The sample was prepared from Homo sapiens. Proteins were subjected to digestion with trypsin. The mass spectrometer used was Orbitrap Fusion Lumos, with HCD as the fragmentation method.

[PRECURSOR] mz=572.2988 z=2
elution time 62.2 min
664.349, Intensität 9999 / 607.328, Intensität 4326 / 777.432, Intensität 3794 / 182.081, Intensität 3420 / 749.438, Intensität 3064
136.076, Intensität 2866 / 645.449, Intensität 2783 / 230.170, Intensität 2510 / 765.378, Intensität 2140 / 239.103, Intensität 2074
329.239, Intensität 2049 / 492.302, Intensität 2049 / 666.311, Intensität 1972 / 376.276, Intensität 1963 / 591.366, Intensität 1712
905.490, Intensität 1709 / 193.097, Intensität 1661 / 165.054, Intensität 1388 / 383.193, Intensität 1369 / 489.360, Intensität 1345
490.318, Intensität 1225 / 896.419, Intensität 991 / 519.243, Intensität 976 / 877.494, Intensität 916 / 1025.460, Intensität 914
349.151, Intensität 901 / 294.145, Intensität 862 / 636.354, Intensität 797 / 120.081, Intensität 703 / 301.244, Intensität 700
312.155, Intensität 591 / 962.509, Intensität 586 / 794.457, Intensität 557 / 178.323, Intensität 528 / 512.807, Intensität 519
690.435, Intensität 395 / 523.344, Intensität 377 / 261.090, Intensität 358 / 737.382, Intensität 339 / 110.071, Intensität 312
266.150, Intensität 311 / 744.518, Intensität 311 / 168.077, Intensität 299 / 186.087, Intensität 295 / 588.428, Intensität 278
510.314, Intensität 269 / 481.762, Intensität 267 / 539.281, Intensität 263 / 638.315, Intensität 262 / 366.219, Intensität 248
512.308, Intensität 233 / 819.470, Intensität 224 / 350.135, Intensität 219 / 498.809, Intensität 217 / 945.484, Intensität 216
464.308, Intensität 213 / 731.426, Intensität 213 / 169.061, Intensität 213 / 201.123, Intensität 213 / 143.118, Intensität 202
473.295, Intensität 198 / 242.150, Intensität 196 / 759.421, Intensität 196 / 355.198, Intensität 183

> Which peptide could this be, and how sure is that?
[TMT6plex]-VYN[Deamidated]GLQGY
Assignment confidence: secure

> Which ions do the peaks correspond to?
[(136.076, "immonium Y"), (182.081, "y1+"), (186.087, "int. QG"), (230.170, "cleaved tag"), (239.103, "y2+"), (242.150, "int. LQ"), (301.244, "a1+"), (329.239, "b1+"), (349.151, "y3-H2O+"), (350.135, "y3-NH3+"), (464.308, "a2+"), (492.302, "b2+"), (607.328, "b3+"), (636.354, "a4+"), (664.349, "b4+"), (749.438, "a5+"), (759.421, "b5-H2O+"), (777.432, "b5+"), (877.494, "a6+"), (905.490, "b6+"), (945.484, "b7-NH3+"), (962.509, "b7+")]

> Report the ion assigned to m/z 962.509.
mz=962.509; ion=b7+; description=the first 7 residues (VYNGLQG), charge 1+

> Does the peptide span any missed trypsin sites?
The peptide contains none.